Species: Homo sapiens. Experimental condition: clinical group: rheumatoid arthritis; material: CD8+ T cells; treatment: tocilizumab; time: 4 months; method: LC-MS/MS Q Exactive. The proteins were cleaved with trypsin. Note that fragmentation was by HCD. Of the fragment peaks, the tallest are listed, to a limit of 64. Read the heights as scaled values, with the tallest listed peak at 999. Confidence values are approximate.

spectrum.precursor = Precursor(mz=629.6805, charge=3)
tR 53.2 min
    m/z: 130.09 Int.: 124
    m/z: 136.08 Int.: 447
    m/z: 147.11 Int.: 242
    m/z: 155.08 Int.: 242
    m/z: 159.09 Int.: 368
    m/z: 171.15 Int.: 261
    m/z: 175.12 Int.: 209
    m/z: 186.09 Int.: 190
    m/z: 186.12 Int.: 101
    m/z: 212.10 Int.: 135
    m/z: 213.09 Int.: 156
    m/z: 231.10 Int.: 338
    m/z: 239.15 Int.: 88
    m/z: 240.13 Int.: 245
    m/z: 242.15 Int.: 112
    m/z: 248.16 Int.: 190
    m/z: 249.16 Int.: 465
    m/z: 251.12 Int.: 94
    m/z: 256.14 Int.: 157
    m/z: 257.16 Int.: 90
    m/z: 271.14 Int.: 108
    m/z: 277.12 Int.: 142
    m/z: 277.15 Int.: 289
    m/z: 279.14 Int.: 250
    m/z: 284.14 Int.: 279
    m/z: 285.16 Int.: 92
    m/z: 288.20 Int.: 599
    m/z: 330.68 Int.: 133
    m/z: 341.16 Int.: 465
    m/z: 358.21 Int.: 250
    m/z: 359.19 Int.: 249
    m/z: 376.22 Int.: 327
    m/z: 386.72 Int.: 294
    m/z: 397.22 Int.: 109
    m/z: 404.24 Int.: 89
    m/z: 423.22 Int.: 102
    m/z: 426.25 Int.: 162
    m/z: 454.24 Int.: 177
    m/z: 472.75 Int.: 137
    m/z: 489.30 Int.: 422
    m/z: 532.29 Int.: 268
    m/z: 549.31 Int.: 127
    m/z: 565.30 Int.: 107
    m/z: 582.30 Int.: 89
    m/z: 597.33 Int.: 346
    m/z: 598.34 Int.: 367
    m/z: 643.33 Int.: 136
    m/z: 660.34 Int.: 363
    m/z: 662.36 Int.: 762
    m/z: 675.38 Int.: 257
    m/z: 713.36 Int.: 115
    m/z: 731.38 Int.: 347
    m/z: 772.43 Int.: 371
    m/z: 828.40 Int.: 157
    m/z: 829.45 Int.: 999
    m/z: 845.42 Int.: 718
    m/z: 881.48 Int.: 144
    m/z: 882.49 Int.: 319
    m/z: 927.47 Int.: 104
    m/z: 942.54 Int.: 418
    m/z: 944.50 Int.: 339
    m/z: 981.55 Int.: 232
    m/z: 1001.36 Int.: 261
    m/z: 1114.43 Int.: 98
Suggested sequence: KQFGAQANVIGPWIQTK picked at isotope +1 - 90%
Modified residues: none | Calculated monoisotopic mass: 1885.0210 Da | Explained intensity: 60% | Bond coverage: 13 of 16 | Observed mass: 1886.020 Da (M+1 peak) | Residues whose order the peaks leave open: K1-Q2, F3-A5
Explained peaks:
147.11	y1
248.16	y2
376.22	y3
489.30	y4
675.38	y5
772.43	y6
386.72	y6++
829.45	y7
942.54	y8
257.16	b2
532.29	b5
660.34	b6
330.68	b6++
731.38	b7
845.42	b8
423.22	b8++
944.50	b9
472.75	b9++
130.09	y1-NH3
358.21	y3-H2O
359.19	y3-NH3
239.15	b2-H2O
240.13	b2-NH3
643.33	b6-NH3
713.36	b7-H2O
828.40	b8-NH3
927.47	b9-NH3
155.08	int. GP
186.09	int. AN
242.15	int. IQ
256.14	int. PW-CO
271.14	int. AQA
284.14	int. PW
285.16	int. ANV
341.16	int. GPW
397.22	int. PWI
454.24	int. IGPW
159.09	imm W